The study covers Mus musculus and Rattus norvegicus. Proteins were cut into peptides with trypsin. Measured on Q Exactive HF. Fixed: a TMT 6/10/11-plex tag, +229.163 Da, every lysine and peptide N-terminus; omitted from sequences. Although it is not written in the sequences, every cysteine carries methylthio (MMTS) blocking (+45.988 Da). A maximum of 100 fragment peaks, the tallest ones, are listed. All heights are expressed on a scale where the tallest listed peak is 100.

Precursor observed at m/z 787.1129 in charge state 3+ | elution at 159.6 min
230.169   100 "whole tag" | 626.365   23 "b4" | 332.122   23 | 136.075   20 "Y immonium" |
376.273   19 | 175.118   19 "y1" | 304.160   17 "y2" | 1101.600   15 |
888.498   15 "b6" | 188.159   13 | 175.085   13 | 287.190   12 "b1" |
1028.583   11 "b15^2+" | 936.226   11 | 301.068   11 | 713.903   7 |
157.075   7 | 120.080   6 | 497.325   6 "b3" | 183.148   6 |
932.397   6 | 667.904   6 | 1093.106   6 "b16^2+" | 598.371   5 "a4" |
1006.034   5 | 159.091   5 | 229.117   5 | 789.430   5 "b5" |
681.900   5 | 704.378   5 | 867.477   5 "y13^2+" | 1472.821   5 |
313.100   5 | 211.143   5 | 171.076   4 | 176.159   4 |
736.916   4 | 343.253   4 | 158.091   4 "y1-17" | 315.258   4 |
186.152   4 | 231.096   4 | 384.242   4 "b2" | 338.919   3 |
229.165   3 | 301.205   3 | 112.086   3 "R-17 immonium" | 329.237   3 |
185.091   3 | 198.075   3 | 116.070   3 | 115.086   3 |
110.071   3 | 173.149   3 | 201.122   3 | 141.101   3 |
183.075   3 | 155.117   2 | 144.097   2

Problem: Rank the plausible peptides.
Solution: GPLEYVPSAKVEVVEER
P(correct): 99%

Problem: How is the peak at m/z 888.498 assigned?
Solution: The ion b6 accounts for m/z 888.498: the first 6 residues (GPLEYV), charge 1+.